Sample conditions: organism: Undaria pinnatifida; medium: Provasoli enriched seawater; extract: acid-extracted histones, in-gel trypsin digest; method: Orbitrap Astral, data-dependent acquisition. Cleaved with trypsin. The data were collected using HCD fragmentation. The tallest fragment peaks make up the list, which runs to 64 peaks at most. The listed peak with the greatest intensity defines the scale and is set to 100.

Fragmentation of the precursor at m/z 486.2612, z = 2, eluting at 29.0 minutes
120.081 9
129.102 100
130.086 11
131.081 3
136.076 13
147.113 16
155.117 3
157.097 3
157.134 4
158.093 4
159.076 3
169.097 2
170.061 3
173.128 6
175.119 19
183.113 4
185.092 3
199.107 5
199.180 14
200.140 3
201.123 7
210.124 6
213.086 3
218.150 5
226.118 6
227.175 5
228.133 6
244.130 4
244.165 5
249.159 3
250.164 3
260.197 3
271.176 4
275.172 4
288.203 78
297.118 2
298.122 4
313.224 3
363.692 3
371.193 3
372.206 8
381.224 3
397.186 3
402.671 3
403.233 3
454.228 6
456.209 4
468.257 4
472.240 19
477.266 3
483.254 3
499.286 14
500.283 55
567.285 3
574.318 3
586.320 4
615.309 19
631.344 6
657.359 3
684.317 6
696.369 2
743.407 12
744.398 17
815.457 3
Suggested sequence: (+27.99)-TVKDPDLR (confidence 0.90)
Mods: formylation on the N-terminus
Formula: C41H70N12O15
Calculated monoisotopic mass: 970.5084 Da
Error: -0.5 ppm
Explained intensity: 44%
Bond coverage: 6 of 7
Observed mass: 970.508 Da
Order taken from the database: T1-V2
Interpreted peaks:
120.081 9 unassigned
129.102 100 unassigned
130.086 11 unassigned
131.081 3 unassigned
136.076 13 unassigned
147.113 16 unassigned
155.117 3 unassigned
157.097 3 unassigned
157.134 4 unassigned
158.093 4 y1-17
159.076 3 unassigned
169.097 2 unassigned
170.061 3 unassigned
173.128 6 unassigned
175.119 19 y1
183.113 4 unassigned
185.092 3 DP-28 internal
199.107 5 unassigned
199.180 14 unassigned
200.140 3 unassigned
201.123 7 a2
210.124 6 unassigned
213.086 3 DP internal
218.150 5 unassigned
226.118 6 unassigned
227.175 5 unassigned
228.133 6 unassigned
244.130 4 KD internal
244.165 5 unassigned
249.159 3 unassigned
250.164 3 unassigned
260.197 3 unassigned
271.176 4 y2-17
275.172 4 unassigned
288.203 78 y2
297.118 2 unassigned
298.122 4 unassigned
313.224 3 unassigned
363.692 3 y6-17^2
371.193 3 unassigned
372.206 8 y6^2
381.224 3 unassigned
397.186 3 unassigned
402.671 3 unassigned
403.233 3 y3
454.228 6 b4-18
456.209 4 KDPD internal
468.257 4 unassigned
472.240 19 b4
477.266 3 unassigned
483.254 3 y4-17
499.286 14 unassigned
500.283 55 y4
567.285 3 unassigned
574.318 3 unassigned
586.320 4 unassigned
615.309 19 y5
631.344 6 unassigned
657.359 3 unassigned
684.317 6 b6
696.369 2 unassigned
743.407 12 y6
744.398 17 unassigned
815.457 3 unassigned